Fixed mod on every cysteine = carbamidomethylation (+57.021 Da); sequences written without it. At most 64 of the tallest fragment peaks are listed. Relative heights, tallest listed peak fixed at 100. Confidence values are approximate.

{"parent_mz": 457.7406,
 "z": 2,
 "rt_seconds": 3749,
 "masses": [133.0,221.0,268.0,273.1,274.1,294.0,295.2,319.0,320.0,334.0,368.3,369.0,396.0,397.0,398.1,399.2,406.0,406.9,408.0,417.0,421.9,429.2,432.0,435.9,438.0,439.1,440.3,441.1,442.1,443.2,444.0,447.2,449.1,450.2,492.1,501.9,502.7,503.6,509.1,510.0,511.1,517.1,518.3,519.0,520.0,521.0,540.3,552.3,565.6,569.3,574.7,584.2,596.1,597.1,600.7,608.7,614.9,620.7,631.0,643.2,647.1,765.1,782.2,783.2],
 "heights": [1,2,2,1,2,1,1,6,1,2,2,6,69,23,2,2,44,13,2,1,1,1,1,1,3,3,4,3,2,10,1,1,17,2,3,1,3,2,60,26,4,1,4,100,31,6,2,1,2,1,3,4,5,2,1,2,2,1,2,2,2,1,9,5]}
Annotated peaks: 519.0 y4, 396.0 b4, 509.1 b5, 406.0 y3, 520.0 y4 13C, 510.0 b5 13C, 397.0 b4 13C, 406.9 y3 13C, 782.2 b7, 319.0 y2, 596.1 b6, 783.2 b7 13C, 492.1 b5-NH3, 647.1 y5, 597.1 b6 13C
Sequences that fit:
- GPLQISWN (70%)
- GPIQLSWN (5%)
- GPIQISWN (5%)
- GPLQLSWN (5%)
Leucine and isoleucine cannot be told apart here.
Precursor neutral mass: 913.467 Da

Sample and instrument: The protease here was trypsin. Fragmentation used: CID. Fragments were measured at unit resolution, so match them within 0.5 m/z.